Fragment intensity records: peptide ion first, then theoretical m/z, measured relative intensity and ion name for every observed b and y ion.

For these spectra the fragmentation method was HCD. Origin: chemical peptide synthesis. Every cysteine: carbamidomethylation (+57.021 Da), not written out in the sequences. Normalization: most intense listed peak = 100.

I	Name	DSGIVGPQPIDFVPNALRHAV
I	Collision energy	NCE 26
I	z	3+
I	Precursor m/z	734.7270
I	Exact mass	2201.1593
|| mass || rel_int || Annotation ||
|| 203.07 || 1 || b2+ ||
|| 260.09 || 11 || b3+ ||
|| 326.18 || 2 || y3+ ||
|| 373.17 || 27 || b4+ ||
|| 439.25 || 6 || y8++ ||
|| 472.24 || 10 || b5+ ||
|| 482.28 || 1 || y4+ ||
|| 529.26 || 5 || b6+ ||
|| 724.90 || 23 || y13++ ||
|| 788.93 || 2 || y14++ ||
|| 837.46 || 40 || y15++ ||
|| 865.97 || 100 || y16++ ||
|| 877.50 || 17 || y8+ ||
|| 915.50 || 85 || y17++ ||
|| 972.05 || 1 || y18++ ||
|| 976.57 || 2 || y9+ ||
|| 1000.56 || 2 || y19++ ||
|| 1123.64 || 4 || y10+ ||
|| 1238.66 || 2 || y11+ ||
|| 1448.80 || 4 || y13+ ||

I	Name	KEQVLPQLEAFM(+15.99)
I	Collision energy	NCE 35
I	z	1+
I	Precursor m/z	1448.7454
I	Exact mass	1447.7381
|| mass || rel_int || Annotation ||
|| 166.05 || 12 || y1+ ||
|| 258.14 || 12 || b2+ ||
|| 313.12 || 20 || y2+ ||
|| 384.16 || 10 || y3+ ||
|| 386.20 || 14 || b3+ ||
|| 485.27 || 27 || b4+ ||
|| 513.20 || 6 || y4+ ||
|| 598.36 || 96 || b5+ ||
|| 626.29 || 15 || y5+ ||
|| 695.41 || 8 || b6+ ||
|| 754.34 || 2 || y6+ ||
|| 823.47 || 24 || b7+ ||
|| 851.40 || 100 || y7+ ||
|| 936.55 || 24 || b8+ ||
|| 964.48 || 11 || y8+ ||
|| 1065.59 || 20 || b9+ ||
|| 1136.63 || 18 || b10+ ||
|| 1283.70 || 11 || b11+ ||

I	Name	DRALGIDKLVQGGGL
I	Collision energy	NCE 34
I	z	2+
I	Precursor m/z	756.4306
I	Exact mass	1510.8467
|| mass || rel_int || Annotation ||
|| 132.10 || 13 || y1+ ||
|| 189.12 || 21 || y2+ ||
|| 246.14 || 8 || y3+ ||
|| 272.14 || 10 || b2+ ||
|| 303.17 || 10 || y4+ ||
|| 343.17 || 7 || b3+ ||
|| 371.20 || 2 || b7++ ||
|| 431.22 || 32 || y5+ ||
|| 435.25 || 3 || b8++ ||
|| 456.26 || 20 || b4+ ||
|| 491.79 || 33 || b9++ ||
|| 513.28 || 15 || b5+ ||
|| 530.29 || 10 || y6+ ||
|| 541.32 || 14 || b10++ ||
|| 605.35 || 9 || b11++ ||
|| 626.36 || 52 || b6+ ||
|| 633.86 || 4 || b12++ ||
|| 643.38 || 9 || y7+ ||
|| 662.37 || 2 || b13++ ||
|| 690.88 || 4 || b14++ ||
|| 698.92 || 10 || y14++ ||
|| 741.39 || 100 || b7+ ||
|| 771.47 || 6 || y8+ ||
|| 869.48 || 33 || b8+ ||
|| 886.50 || 5 || y9+ ||
|| 982.57 || 25 || b9+ ||
|| 999.58 || 1 || y10+ ||
|| 1056.60 || 2 || y11+ ||
|| 1081.64 || 25 || b10+ ||
|| 1209.69 || 3 || b11+ ||

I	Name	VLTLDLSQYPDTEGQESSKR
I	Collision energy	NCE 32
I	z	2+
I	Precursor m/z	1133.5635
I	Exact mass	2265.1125
|| mass || rel_int || Annotation ||
|| 175.12 || 6 || y1+ ||
|| 213.16 || 10 || b2+ ||
|| 303.21 || 2 || y2+ ||
|| 314.21 || 12 || b3+ ||
|| 390.25 || 3 || y3+ ||
|| 427.29 || 2 || b4+ ||
|| 477.28 || 7 || y4+ ||
|| 542.32 || 15 || b5+ ||
|| 606.32 || 3 || y5+ ||
|| 617.29 || 4 || y11++ ||
|| 655.40 || 5 || b6+ ||
|| 698.82 || 2 || y12++ ||
|| 734.38 || 2 || y6+ ||
|| 742.43 || 2 || b7+ ||
|| 791.40 || 15 || y7+ ||
|| 806.37 || 3 || y14++ ||
|| 862.91 || 5 || y15++ ||
|| 870.49 || 3 || b8+ ||
|| 920.44 || 8 || y8+ ||
|| 976.96 || 4 || y17++ ||
|| 1021.49 || 22 || y9+ ||
|| 1027.49 || 4 || y18++ ||
|| 1033.56 || 4 || b9+ ||
|| 1084.03 || 2 || y19++ ||
|| 1136.52 || 5 || y10+ ||
|| 1233.57 || 100 || y11+ ||
|| 1396.63 || 32 || y12+ ||
|| 1524.69 || 10 || y13+ ||
|| 1611.72 || 24 || y14+ ||
|| 1724.81 || 7 || y15+ ||
|| 1839.84 || 6 || y16+ ||

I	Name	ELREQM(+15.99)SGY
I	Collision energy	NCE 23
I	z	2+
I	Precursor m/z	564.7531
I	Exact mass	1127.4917
|| mass || rel_int || Annotation ||
|| 182.08 || 100 || y1+ ||
|| 239.10 || 79 || y2+ ||
|| 243.13 || 9 || b2+ ||
|| 326.13 || 53 || y3+ ||
|| 399.24 || 12 || b3+ ||
|| 402.19 || 12 || b6++ ||
|| 445.71 || 21 || b7++ ||
|| 473.17 || 15 || y4+ ||
|| 474.22 || 44 || b8++ ||
|| 500.23 || 1 || y8++ ||
|| 528.28 || 5 || b4+ ||
|| 601.23 || 2 || y5+ ||
|| 656.34 || 11 || b5+ ||
|| 730.27 || 2 || y6+ ||
|| 803.37 || 21 || b6+ ||
|| 886.37 || 9 || y7+ ||
|| 890.40 || 17 || b7+ ||
|| 947.43 || 23 || b8+ ||

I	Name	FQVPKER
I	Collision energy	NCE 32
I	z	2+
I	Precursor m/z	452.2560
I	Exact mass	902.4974
|| mass || rel_int || Annotation ||
|| 175.12 || 13 || y1+ ||
|| 265.16 || 6 || y4++ ||
|| 276.13 || 61 || b2+ ||
|| 304.16 || 2 || y2+ ||
|| 314.69 || 3 || y5++ ||
|| 375.20 || 3 || b3+ ||
|| 378.72 || 1 || y6++ ||
|| 432.26 || 3 || y3+ ||
|| 529.31 || 100 || y4+ ||
|| 628.38 || 45 || y5+ ||
|| 756.44 || 6 || y6+ ||

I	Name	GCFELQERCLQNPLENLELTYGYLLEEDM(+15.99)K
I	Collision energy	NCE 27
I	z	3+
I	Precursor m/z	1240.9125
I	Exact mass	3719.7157
|| mass || rel_int || Annotation ||
|| 294.15 || 26 || y2+ ||
|| 409.18 || 22 || y3+ ||
|| 494.17 || 7 || b4+ ||
|| 538.22 || 30 || y4+ ||
|| 607.25 || 7 || b5+ ||
|| 667.26 || 52 || y5+ ||
|| 711.32 || 4 || b11++ ||
|| 768.34 || 19 || b12++ ||
|| 780.34 || 52 || y6+ ||
|| 816.87 || 11 || b13++ ||
|| 873.41 || 15 || b14++ ||
|| 893.43 || 33 || y7+ ||
|| 937.93 || 19 || b15++ ||
|| 988.46 || 4 || y16++ ||
|| 994.95 || 11 || b16++ ||
|| 1020.46 || 11 || b8+ ||
|| 1045.01 || 7 || y17++ ||
|| 1051.49 || 44 || b17++ ||
|| 1056.49 || 30 || y8+ ||
|| 1093.53 || 30 || y18++ ||
|| 1113.51 || 100 || y9+ ||
|| 1116.01 || 22 || b18++ ||
|| 1172.56 || 15 || b19++ ||
|| 1214.58 || 41 || y20++ ||
|| 1223.08 || 7 || b20++ ||
|| 1276.58 || 67 || y10+ ||
|| 1293.57 || 19 || b10+ ||
|| 1304.61 || 7 || b21++ ||
|| 1377.62 || 74 || y11+ ||
|| 1414.65 || 7 || b23++ ||
|| 1421.63 || 48 || b11+ ||
|| 1490.71 || 41 || y12+ ||
|| 1493.71 || 7 || y24++ ||
|| 1535.67 || 74 || b12+ ||
|| 1619.75 || 37 || y13+ ||
|| 1745.81 || 4 || b14+ ||

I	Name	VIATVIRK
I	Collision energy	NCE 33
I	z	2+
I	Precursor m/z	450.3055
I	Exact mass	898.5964
|| mass || rel_int || Annotation ||
|| 147.11 || 5 || y1+ ||
|| 213.16 || 19 || b2+ ||
|| 284.20 || 2 || b3+ ||
|| 303.21 || 1 || y2+ ||
|| 308.71 || 2 || y5++ ||
|| 344.23 || 5 || y6++ ||
|| 400.77 || 4 || y7++ ||
|| 416.30 || 8 || y3+ ||
|| 515.37 || 8 || y4+ ||
|| 616.41 || 24 || y5+ ||
|| 687.45 || 100 || y6+ ||
|| 800.54 || 9 || y7+ ||

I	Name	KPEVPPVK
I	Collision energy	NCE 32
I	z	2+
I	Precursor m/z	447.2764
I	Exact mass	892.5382
|| mass || rel_int || Annotation ||
|| 147.11 || 40 || y1+ ||
|| 226.15 || 7 || b2+ ||
|| 246.18 || 6 || y2+ ||
|| 276.16 || 13 || b5++ ||
|| 324.69 || 4 || b6++ ||
|| 343.23 || 8 || y3+ ||
|| 355.20 || 2 || b3+ ||
|| 383.23 || 35 || y7++ ||
|| 440.29 || 100 || y4+ ||
|| 454.27 || 45 || b4+ ||
|| 539.36 || 20 || y5+ ||
|| 551.32 || 27 || b5+ ||
|| 648.37 || 5 || b6+ ||
|| 668.40 || 13 || y6+ ||
|| 747.44 || 22 || b7+ ||
|| 765.45 || 72 || y7+ ||

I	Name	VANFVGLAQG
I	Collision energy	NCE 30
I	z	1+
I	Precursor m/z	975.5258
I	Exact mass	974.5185
|| mass || rel_int || Annotation ||
|| 171.11 || 16 || b2+ ||
|| 204.10 || 25 || y2+ ||
|| 275.14 || 20 || y3+ ||
|| 285.16 || 75 || b3+ ||
|| 388.22 || 3 || y4+ ||
|| 432.22 || 100 || b4+ ||
|| 445.24 || 12 || y5+ ||
|| 531.29 || 30 || b5+ ||
|| 544.31 || 11 || y6+ ||
|| 588.31 || 20 || b6+ ||
|| 701.40 || 19 || b7+ ||
|| 772.44 || 16 || b8+ ||
|| 900.49 || 6 || b9+ ||

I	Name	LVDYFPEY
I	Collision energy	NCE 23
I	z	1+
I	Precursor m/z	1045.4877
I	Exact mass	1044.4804
|| mass || rel_int || Annotation ||
|| 328.19 || 5 || b3+ ||
|| 408.18 || 100 || y3+ ||
|| 491.25 || 13 || b4+ ||
|| 555.24 || 22 || y4+ ||
|| 638.32 || 45 || b5+ ||
|| 718.31 || 2 || y5+ ||
|| 735.37 || 3 || b6+ ||
|| 833.34 || 2 || y6+ ||